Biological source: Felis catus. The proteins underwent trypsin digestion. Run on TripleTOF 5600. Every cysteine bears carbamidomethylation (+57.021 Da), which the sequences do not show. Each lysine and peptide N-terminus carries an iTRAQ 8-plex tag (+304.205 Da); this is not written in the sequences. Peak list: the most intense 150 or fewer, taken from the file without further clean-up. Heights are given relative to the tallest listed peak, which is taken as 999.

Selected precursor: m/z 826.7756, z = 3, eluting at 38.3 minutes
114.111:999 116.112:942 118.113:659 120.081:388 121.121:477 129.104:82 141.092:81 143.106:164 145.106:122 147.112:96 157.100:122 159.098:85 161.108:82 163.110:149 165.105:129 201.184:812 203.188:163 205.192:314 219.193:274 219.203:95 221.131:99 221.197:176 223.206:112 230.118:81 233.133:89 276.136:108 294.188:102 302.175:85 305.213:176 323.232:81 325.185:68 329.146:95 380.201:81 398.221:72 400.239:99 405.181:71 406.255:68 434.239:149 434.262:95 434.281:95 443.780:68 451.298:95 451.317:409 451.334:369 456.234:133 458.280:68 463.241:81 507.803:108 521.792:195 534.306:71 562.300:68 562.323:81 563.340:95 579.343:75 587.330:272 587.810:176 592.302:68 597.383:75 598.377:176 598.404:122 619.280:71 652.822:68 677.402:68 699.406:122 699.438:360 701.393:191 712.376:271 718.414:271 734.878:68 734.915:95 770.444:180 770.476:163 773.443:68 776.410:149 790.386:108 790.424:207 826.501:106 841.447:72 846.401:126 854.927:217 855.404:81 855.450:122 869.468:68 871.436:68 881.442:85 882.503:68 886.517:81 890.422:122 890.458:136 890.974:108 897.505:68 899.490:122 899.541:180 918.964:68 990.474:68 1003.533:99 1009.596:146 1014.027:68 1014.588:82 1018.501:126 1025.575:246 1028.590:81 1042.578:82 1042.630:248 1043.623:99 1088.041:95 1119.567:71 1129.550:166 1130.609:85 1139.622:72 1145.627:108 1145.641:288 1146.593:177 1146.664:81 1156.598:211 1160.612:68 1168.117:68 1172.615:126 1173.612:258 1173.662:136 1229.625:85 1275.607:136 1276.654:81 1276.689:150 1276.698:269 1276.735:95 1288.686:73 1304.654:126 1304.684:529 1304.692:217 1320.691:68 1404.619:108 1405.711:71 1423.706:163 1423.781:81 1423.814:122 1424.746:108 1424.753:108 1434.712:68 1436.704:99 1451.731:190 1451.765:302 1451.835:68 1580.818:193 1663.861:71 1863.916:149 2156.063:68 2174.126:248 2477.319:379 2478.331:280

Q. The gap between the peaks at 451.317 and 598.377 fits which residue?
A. The interval measures 147.060 and matches phenylalanine (F), residue mass 147.068.

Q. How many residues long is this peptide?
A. Length: 15 residues.

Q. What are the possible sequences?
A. {"EQRPVQMMFQEATFK": 0.99}

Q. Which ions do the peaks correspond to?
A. y1 = 451.317 | y2 = 598.377 | y3 = 699.438 | y4 = 770.476 | y9 = 1436.704 | y11 = 1663.861 | b1 = 434.262 | b2 = 562.323 | b3 = 718.414 | b6 = 1042.578 | b6(2+) = 521.792 | b7 = 1173.612 | b7(2+) = 587.330 | b8 = 1304.684 | b9 = 1451.731 | b11(2+) = 854.927 | b12(2+) = 890.458 | y5-NH3 = 882.503 | y14-H2O(2+) = 1014.027 | b3-NH3 = 701.393 | b5-NH3 = 897.505 | b6-NH3 = 1025.575 | b7-NH3 = 1156.598 | b9-NH3 = 1434.712 | b11-NH3(2+) = 846.401 | b12-H2O(2+) = 881.442 | b13-NH3 = 1863.916 | a1 = 406.255 | a7 = 1145.641 | int PVQ = 325.185 | int QEA = 329.146 | tag ion = 305.213 | reporter = 114.111 | reporter = 116.112 | reporter = 118.113 | reporter = 121.121

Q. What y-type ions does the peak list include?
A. y1, y2, y3, y4, y9 and y11.